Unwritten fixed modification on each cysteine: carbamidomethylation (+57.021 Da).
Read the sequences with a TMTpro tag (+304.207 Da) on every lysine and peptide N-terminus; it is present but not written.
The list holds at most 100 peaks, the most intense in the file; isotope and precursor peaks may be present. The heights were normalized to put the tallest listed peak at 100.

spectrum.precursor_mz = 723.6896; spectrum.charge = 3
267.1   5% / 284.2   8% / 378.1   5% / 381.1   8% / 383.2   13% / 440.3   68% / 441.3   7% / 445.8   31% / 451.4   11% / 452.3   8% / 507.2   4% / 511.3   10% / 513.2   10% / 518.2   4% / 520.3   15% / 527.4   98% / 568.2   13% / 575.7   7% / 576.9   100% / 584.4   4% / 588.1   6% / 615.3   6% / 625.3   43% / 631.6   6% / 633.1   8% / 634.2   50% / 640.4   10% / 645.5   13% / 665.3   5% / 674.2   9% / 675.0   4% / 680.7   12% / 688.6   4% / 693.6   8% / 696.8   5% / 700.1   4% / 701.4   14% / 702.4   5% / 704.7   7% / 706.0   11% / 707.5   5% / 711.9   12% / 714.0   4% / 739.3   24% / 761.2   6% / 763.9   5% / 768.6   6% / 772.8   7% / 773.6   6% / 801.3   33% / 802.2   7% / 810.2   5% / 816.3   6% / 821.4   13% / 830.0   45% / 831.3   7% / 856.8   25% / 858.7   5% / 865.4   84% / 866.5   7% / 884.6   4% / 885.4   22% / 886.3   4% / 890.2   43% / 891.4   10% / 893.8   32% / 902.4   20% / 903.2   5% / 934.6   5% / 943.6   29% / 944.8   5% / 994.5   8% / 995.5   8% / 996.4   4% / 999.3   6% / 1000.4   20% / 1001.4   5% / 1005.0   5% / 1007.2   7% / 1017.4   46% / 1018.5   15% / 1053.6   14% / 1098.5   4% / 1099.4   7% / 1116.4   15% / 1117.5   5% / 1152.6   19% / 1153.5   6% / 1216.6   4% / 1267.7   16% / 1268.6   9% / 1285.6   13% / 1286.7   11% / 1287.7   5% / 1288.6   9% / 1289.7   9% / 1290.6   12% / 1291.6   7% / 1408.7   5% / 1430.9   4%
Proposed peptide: SQIQEYVDYNGGAGVQH - 99%
PTMs: only the fixed ones | Chemical formula: C88[13C]7H142N24[15N]2O32 | Monoisotopic mass: 2168.0459 Da | Explained intensity: 65% | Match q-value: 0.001 | From protein: 4-hydroxyphenylpyruvate dioxygenase (Hpd, P49429) | Peptide ends: one end was not made by the enzyme
Assignments: b7++ at 576.9; b6++ at 527.4; b13++ at 865.4; y4 at 440.3; b8++ at 634.2; y10 at 1017.4; b12++ at 830.0; y7 at 625.3; b11++ at 801.3; b14++ at 893.8; b5++ at 445.8; b15++ at 943.6; y8 at 739.3; y9 at 902.4; y10-NH3 at 1000.4; b7 at 1152.6; b8 at 1267.7; y11 at 1116.4; y10 isotope at 1018.5; b2 at 520.3; b6 at 1053.6; y6 at 568.2; y3 at 383.2; y5 at 511.3; y12++ at 640.4; b8 isotope at 1268.6; y2 at 284.2; y4 isotope at 441.3; b10++ at 772.8; b7 isotope at 1153.5; y2-NH3 at 267.1; y13 at 1408.7; b10-H2O++ at 763.9; y9 isotope at 903.2; y11 isotope at 1117.5; y10-NH3 isotope at 1001.4; y11-H2O at 1098.5

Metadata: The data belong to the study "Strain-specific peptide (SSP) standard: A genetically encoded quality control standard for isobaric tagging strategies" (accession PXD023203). The sample derives from Mus musculus. Recorded for this sample: material: liver; mixed channels: liver from 8 mouse strains (129S1/SvImJ, A/J, C57BL/6J, CAST/EiJ, NOD/ShiLtJ, NZO/HlLtJ, PWK/PhJ, WSB/EiJ). Proteins were subjected to digestion with trypsin. Instrument and fragmentation method: Orbitrap Eclipse, CID. MS2 resolution: low (0.5 m/z tolerance).